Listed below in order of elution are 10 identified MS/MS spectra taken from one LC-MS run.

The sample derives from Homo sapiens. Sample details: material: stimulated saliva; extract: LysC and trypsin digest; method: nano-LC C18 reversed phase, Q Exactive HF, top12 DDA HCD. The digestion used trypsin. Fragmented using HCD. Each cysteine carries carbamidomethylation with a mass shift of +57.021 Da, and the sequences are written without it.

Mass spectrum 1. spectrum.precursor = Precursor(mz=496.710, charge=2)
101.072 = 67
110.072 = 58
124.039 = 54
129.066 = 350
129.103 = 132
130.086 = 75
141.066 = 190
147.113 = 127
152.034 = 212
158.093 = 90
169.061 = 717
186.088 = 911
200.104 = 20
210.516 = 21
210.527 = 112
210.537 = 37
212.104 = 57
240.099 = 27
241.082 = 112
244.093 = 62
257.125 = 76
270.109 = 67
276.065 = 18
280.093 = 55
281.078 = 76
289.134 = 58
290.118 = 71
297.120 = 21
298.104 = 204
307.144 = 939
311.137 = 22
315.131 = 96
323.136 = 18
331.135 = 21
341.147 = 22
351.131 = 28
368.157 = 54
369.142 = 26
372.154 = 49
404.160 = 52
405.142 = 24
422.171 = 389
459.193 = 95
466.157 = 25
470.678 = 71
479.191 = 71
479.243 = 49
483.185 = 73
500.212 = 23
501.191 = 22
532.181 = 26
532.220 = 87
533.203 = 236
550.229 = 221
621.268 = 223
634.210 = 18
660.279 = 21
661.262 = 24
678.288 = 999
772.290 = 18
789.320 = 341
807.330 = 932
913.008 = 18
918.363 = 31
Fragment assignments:
immonium Q: 101.072
internal GA: 129.066
y1-H2O: 129.103
y1-NH3: 130.086
y1: 147.113
a2: 158.093
b2-NH3: 169.061
b2: 186.088
internal AQ: 200.104
internal QD: 244.093
internal GAQ: 257.125
internal DC: 276.065
y2-H2O: 289.134
y2-NH3: 290.118
b3-H2O: 297.120
b3-NH3: 298.104
y2: 307.144
y5^2+: 311.137
b3: 315.131
y6-NH3^2+: 331.135
b4: 372.154
y3-H2O: 404.160
y3-NH3: 405.142
y3: 422.171
y8-H2O^2+: 459.193
y4-H2O: 532.220
y4-NH3: 533.203
y4: 550.229
y5: 621.268
y6-H2O: 660.279
y6-NH3: 661.262
y6: 678.288
y7-H2O: 789.320
y7: 807.330
y8-NH3: 918.363
ID: GQEGAQDCK
Confidence: 99%
Molecular formula: C37H61N13O17S
Share of listed intensity explained: 83%
Cleavages seen: 7 of 8
Stretches of unproven order: G1-Q2

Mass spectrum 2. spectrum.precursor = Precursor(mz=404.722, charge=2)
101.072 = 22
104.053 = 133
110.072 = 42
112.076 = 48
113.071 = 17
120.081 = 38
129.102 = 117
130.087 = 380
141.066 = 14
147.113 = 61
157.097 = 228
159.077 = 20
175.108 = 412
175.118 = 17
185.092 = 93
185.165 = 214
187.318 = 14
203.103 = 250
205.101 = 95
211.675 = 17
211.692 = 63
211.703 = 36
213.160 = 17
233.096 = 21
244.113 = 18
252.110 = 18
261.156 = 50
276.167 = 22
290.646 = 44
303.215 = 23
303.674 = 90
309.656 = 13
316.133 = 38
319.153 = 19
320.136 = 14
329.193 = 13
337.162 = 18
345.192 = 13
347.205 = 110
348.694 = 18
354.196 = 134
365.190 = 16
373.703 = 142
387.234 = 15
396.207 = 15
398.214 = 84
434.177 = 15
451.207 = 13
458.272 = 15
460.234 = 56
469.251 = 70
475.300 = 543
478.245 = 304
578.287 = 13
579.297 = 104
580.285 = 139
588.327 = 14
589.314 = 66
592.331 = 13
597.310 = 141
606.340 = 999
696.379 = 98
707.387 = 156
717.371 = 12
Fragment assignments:
immonium M: 104.053
y1-H2O: 129.102
y1-NH3: 130.087
y1: 147.113
a2: 175.108
b2-H2O: 185.092
b2: 203.103
internal TM-CO: 205.101
internal TM: 233.096
y2: 303.215
y5^2+: 303.674
b3-H2O: 316.133
internal ATR: 329.193
y6-H2O^2+: 345.192
y6^2+: 354.196
y3-NH3: 387.234
parent-NH3^2+: 396.207
y4-NH3: 458.272
internal MATR: 460.234
y4: 475.300
y5-H2O: 588.327
y5-NH3: 589.314
y5: 606.340
y6: 707.387
ID: TTMATRK
Confidence: 98%
Molecular formula: C32H61N11O11S
Share of listed intensity explained: 62%
Cleavages seen: 5 of 6
Stretches of unproven order: A4-T5

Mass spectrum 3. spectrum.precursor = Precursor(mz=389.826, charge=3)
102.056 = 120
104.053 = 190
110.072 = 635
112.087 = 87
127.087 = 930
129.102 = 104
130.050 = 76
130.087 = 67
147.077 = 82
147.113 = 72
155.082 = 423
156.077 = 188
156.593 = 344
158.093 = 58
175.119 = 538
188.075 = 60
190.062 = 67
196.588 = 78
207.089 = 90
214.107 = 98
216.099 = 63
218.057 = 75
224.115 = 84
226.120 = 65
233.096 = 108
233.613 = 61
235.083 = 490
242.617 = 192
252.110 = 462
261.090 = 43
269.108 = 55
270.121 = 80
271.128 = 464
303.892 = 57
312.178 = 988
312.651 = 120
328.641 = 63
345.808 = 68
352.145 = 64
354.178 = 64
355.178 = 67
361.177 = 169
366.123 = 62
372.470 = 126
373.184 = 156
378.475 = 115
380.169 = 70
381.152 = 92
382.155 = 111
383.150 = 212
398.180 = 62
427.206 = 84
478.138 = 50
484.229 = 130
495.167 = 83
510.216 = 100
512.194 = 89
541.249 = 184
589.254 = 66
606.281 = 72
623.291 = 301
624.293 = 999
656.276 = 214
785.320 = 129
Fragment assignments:
immonium E: 102.056
immonium M: 104.053
immonium H: 110.072
immonium R-NH3: 112.087
y2^2+: 156.593
y1-NH3: 158.093
y1: 175.119
y3^2+: 214.107
a2: 224.115
internal ME-CO: 233.096
y4-H2O^2+: 233.613
b2-NH3: 235.083
y4^2+: 242.617
b2: 252.110
internal ME: 261.090
internal HM: 269.108
y5^2+: 271.128
y2: 312.178
y6^2+: 328.641
b3-NH3: 366.123
b3: 383.150
y3: 427.206
y4: 484.229
b4-NH3: 495.167
b4: 512.194
y5: 541.249
y6: 656.276
y7: 785.320
ID: NHMEN[Deamidated]GGDHR
Confidence: 99%
Molecular formula: C44H66N18O18S
Share of listed intensity explained: 54%
Cleavages seen: 8 of 9
Stretches of unproven order: N1-H2

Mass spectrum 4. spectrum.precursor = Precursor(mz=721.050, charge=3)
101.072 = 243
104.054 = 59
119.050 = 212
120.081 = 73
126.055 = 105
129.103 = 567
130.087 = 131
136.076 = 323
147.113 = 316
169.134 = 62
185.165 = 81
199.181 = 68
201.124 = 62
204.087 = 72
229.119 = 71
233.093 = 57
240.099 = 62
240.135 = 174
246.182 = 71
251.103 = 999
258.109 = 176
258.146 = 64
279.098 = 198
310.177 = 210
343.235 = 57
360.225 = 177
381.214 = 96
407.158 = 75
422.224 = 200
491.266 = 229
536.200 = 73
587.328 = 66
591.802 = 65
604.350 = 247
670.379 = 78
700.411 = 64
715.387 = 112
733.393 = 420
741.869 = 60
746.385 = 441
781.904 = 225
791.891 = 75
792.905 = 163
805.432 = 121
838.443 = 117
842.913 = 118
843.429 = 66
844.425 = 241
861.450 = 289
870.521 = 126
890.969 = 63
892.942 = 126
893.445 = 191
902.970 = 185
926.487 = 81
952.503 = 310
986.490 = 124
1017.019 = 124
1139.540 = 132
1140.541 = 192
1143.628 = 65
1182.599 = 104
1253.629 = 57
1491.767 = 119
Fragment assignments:
immonium M: 104.054
y1-H2O: 129.103
y1-NH3: 130.087
immonium Y: 136.076
y1: 147.113
b2-H2O: 240.135
b2: 258.146
y2: 310.177
y3: 381.214
b6: 670.379
y14^2+: 746.385
y15^2+: 781.904
b15^2+: 792.905
y16^2+: 838.443
b17^2+: 890.969
y17^2+: 902.970
b18^2+: 926.487
y18^2+: 952.503
y19^2+: 1017.019
y14: 1491.767
ID: KEVELAPGASDRVTMPVAYK
Confidence: 99%
Molecular formula: C95H157N25O30S
Share of listed intensity explained: 37%
Cleavages seen: 10 of 19
Stretches of unproven order: P7-M15, P16-V17

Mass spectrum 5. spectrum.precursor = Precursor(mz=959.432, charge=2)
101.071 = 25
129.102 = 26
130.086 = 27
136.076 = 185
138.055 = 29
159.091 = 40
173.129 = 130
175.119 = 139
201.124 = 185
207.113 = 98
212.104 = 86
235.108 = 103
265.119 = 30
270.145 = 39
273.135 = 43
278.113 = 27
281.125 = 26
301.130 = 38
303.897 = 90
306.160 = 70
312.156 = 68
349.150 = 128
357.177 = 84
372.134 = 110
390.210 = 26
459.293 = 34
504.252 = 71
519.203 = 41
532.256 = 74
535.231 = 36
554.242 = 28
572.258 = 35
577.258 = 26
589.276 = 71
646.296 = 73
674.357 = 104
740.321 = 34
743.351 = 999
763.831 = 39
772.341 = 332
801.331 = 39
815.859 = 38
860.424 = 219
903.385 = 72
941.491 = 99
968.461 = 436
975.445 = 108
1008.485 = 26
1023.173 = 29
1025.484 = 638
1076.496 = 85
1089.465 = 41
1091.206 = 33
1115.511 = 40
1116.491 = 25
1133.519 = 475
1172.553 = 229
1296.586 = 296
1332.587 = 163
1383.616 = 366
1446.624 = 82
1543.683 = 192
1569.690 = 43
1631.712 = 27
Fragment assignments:
immonium Q: 101.071
a2: 173.129
y1: 175.119
b2: 201.124
internal PN: 212.104
b3-H2O: 270.145
y2: 306.160
b4-H2O: 357.177
internal PNC: 372.134
internal PNCF: 519.203
y4: 532.256
y5: 589.276
y6: 646.296
y7: 743.351
y14-NH3^2+: 763.831
y14^2+: 772.341
y15^2+: 815.859
y9: 968.461
y10: 1025.484
y11: 1172.553
y12: 1332.587
y13: 1446.624
y14: 1543.683
ID: SLSSPNCFGPQPGGPEMR
Confidence: 99%
Molecular formula: C80H124N24O27S2
Share of listed intensity explained: 56%
Cleavages seen: 14 of 17
Stretches of unproven order: S1-L2, P10-Q11, P15-E16

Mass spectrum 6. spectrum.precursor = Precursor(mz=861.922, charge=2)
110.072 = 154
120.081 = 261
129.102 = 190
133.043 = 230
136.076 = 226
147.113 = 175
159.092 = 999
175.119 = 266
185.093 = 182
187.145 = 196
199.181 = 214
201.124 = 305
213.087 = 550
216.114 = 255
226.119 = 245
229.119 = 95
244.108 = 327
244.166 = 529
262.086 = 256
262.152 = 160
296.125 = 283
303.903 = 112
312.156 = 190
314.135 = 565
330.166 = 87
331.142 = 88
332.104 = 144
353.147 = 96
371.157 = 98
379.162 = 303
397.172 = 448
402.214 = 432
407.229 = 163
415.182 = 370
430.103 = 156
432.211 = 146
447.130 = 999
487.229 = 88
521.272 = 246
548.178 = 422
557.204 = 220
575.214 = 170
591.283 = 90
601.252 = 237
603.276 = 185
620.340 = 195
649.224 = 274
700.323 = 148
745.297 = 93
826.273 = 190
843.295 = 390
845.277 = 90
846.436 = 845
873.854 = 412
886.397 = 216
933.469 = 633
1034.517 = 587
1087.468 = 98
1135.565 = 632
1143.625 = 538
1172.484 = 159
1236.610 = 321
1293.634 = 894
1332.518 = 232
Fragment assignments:
y1-H2O: 129.102
immonium Y: 136.076
y1: 147.113
immonium W: 159.092
b3-H2O: 226.119
y2: 244.166
internal SPQ[Deamidated]-H2O: 296.125
internal SPQ[Deamidated]: 314.135
internal SGW: 331.142
y3: 407.229
internal TSPQ[Deamidated]: 415.182
b5: 487.229
y4: 521.272
internal PQ[Deamidated]VNY: 603.276
y5: 620.340
y7: 846.436
y8: 933.469
y9: 1034.517
y10: 1135.565
y11: 1236.610
y12: 1293.634
ID: VSGWGTTTSPQ[Deamidated]VNYPK
Confidence: 99%
Molecular formula: C77H115N19O26
Share of listed intensity explained: 44%
Cleavages seen: 11 of 15
Stretches of unproven order: V1-W4, P10-Q11

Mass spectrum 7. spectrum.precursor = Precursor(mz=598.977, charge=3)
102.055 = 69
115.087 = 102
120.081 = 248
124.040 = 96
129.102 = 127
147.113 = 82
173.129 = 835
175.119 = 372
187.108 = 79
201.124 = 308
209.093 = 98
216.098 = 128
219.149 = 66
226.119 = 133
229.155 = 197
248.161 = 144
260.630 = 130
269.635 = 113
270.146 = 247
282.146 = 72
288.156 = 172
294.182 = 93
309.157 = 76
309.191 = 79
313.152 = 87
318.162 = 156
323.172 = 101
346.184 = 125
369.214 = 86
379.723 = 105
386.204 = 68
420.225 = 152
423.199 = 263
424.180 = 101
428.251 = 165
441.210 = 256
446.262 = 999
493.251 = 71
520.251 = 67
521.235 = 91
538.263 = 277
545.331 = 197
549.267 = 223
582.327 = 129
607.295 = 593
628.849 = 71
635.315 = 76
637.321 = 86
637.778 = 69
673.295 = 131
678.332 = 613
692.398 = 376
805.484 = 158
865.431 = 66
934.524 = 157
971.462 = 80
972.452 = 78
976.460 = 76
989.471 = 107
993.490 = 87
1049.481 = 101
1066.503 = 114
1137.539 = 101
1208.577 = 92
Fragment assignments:
immonium E: 102.055
immonium F: 120.081
y1-H2O: 129.102
y1: 147.113
b2-NH3: 209.093
b2: 226.119
y2: 248.161
b3: 313.152
internal QPP: 323.172
internal QPPP: 420.225
b4-H2O: 423.199
b4-NH3: 424.180
y4-H2O: 428.251
b4: 441.210
y4: 446.262
b5-H2O: 520.251
b5-NH3: 521.235
b5: 538.263
y5: 545.331
internal PPPQE: 549.267
y11^2+: 628.849
b6: 635.315
y6: 692.398
y7: 805.484
y8: 934.524
b9-H2O: 971.462
b9-NH3: 972.452
b9: 989.471
ID: QPSQPPPQEIFVPTTK with an M+1 precursor
Confidence: 90%
Molecular formula: C82H128N20O25
Share of listed intensity explained: 45%
Cleavages seen: 12 of 15
Stretches of unproven order: Q1-P2, P7-Q8, P13-T14

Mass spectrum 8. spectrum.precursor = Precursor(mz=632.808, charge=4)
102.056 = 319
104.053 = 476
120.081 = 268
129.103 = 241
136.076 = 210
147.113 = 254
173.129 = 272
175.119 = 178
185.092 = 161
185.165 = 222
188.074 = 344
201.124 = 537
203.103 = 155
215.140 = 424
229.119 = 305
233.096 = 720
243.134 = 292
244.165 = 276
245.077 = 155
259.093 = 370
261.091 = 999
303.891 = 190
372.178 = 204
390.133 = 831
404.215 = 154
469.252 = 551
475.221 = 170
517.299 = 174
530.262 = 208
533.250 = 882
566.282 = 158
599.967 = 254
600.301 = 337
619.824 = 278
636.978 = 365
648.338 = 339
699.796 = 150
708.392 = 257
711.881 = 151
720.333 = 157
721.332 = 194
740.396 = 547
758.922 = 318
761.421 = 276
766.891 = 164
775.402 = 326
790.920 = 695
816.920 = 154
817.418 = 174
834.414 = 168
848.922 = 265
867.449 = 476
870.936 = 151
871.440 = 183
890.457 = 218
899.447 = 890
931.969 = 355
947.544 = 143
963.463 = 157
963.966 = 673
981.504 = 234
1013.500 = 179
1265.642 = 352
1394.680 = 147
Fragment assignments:
immonium E: 102.056
immonium M: 104.053
y1: 175.119
internal VE-CO: 201.124
internal EI-CO: 215.140
internal VE: 229.119
a2: 233.096
internal EI: 243.134
internal EE: 259.093
b2: 261.091
internal EEI: 372.178
b3: 390.133
y4-CH4SO: 469.252
y4: 533.250
y16^3+: 599.967
y16^3+ isotope: 600.301
y10^2+: 619.824
y13-CH4SO^2+: 708.392
y12^2+: 711.881
y13^2+: 740.396
y14-CH4SO^2+: 758.922
y14^2+: 790.920
y16-CH4SO^2+: 867.449
y15^2+: 870.936
y15^2+ isotope: 871.440
y16^2+: 899.447
b17-H2O^2+: 931.969
y17^2+: 963.966
y18-CH4SO^2+: 981.504
y18^2+: 1013.500
ID: MEEIVEGCTGALHILARDPM[Oxidation]NR
Confidence: 99%
Molecular formula: C104H174N32O35S3
Share of listed intensity explained: 64%
Cleavages seen: 12 of 21
Stretches of unproven order: M1-E2, A11-L12, H13-D18, P19-N21

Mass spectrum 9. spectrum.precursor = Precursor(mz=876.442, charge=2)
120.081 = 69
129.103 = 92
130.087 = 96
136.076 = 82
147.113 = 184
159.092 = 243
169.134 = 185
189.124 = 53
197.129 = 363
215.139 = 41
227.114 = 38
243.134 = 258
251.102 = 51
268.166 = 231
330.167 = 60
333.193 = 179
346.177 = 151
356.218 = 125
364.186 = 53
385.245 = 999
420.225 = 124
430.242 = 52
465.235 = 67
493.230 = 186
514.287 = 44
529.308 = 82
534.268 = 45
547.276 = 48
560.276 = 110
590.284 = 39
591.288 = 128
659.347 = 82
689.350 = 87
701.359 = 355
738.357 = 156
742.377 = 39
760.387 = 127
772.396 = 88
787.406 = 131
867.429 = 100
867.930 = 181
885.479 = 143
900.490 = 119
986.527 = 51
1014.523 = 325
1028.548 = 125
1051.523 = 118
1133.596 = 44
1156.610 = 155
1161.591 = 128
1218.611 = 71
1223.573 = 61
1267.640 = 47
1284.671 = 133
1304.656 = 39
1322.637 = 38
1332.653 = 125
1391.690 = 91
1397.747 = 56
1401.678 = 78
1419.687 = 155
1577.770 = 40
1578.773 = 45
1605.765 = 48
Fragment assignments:
immonium F: 120.081
y1-H2O: 129.103
y1-NH3: 130.087
y1: 147.113
immonium W: 159.092
internal LE-CO: 215.139
b2-NH3: 227.114
internal LE: 243.134
y2: 333.193
y3: 420.225
b4: 430.242
b5: 529.308
y4: 534.268
y5: 591.288
b7: 701.359
y6: 738.357
b8: 772.396
parent-H2O^2+: 867.429
parent-NH3^2+: 867.930
b9: 885.479
a10: 986.527
b10: 1014.523
y9: 1051.523
a11: 1133.596
b11: 1161.591
b12: 1218.611
y11: 1223.573
a13: 1304.656
y12: 1322.637
b13: 1332.653
a14: 1391.690
b14-H2O: 1401.678
b14: 1419.687
a15: 1577.770
a15 isotope: 1578.773
b15: 1605.765
ID: SRSVVGDALEFGNSWK
Confidence: 99%
Molecular formula: C77H118N22O25
Share of listed intensity explained: 51%
Cleavages seen: 11 of 15
Stretches of unproven order: S1-V4, G6-D7

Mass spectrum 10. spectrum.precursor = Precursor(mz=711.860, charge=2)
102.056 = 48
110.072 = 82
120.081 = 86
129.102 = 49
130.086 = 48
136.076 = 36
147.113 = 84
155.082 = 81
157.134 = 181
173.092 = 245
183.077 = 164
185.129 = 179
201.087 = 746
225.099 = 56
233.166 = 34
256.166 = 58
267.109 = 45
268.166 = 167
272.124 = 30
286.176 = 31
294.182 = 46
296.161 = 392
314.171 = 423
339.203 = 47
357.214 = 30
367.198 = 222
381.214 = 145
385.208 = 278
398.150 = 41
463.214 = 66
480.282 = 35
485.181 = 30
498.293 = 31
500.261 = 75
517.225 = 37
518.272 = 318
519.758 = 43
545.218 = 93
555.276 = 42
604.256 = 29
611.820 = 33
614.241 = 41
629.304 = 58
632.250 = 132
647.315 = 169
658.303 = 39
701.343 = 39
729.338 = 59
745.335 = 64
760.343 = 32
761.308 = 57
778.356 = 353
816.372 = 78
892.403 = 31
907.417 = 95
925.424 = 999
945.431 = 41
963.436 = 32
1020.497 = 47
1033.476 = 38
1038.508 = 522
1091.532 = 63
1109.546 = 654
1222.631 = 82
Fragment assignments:
a1: 102.056
immonium H: 110.072
immonium F: 120.081
y1-H2O: 129.102
y1-NH3: 130.086
y1: 147.113
internal AI-CO: 157.134
a2: 173.092
b2-H2O: 183.077
internal AI: 185.129
b2: 201.087
internal HS: 225.099
internal AIA: 256.166
internal EH: 267.109
a3: 286.176
y2: 294.182
b3-H2O: 296.161
b3: 314.171
a4: 357.214
b4-H2O: 367.198
y3: 381.214
b4: 385.208
internal MEH: 398.150
y7^2+: 463.214
b5-H2O: 480.282
internal MEHS: 485.181
b5: 498.293
y4-H2O: 500.261
y4: 518.272
y8^2+: 519.758
internal FMEH: 545.218
y9^2+: 555.276
y10^2+: 611.820
y5-H2O: 629.304
y5: 647.315
y6-H2O: 760.343
y6: 778.356
y7-H2O: 907.417
y7: 925.424
y8-H2O: 1020.497
y8: 1038.508
y9-H2O: 1091.532
y9: 1109.546
y10: 1222.631
ID: EAIAIFMEHSFK
Confidence: 99%
Molecular formula: C66H99N15O18S
Share of listed intensity explained: 87%
Cleavages seen: 10 of 11
Stretches of unproven order: E1-A2